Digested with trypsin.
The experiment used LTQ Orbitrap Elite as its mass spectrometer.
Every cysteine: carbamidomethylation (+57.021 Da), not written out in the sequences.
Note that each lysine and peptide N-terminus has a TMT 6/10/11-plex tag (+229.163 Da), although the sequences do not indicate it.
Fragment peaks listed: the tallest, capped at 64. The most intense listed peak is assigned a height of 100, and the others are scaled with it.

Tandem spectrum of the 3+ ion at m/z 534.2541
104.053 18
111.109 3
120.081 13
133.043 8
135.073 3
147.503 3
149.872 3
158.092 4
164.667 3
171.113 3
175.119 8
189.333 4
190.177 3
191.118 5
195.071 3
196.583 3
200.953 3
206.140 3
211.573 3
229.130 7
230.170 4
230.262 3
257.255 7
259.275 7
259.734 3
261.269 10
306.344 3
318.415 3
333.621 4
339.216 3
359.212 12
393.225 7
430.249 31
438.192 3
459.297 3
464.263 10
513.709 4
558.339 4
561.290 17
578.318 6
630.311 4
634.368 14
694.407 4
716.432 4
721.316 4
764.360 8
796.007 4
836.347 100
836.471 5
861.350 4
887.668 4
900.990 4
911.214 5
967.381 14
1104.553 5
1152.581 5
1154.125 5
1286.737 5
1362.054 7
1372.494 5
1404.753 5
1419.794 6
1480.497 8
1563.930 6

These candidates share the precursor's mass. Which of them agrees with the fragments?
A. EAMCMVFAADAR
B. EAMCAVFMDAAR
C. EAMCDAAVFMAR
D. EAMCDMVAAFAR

Best fit: D
How many b and y ions does each candidate match? 5 for A, 5 for B, 6 for C and 10 for D.

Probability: 99%
Identified fragments: imm. M at 104.053, imm. F at 120.081, imm. C(cam) at 133.043, y1-NH3 at 158.092, VA internal at 171.113, y1 at 175.119, y2-NH3 at 229.130, whole tag at 230.170, b1 at 359.212, y3 at 393.225, b2 at 430.249, y4 at 464.263, b3 at 561.290, y6 at 634.368, b4 at 721.316, b5 at 836.347, b6 at 967.381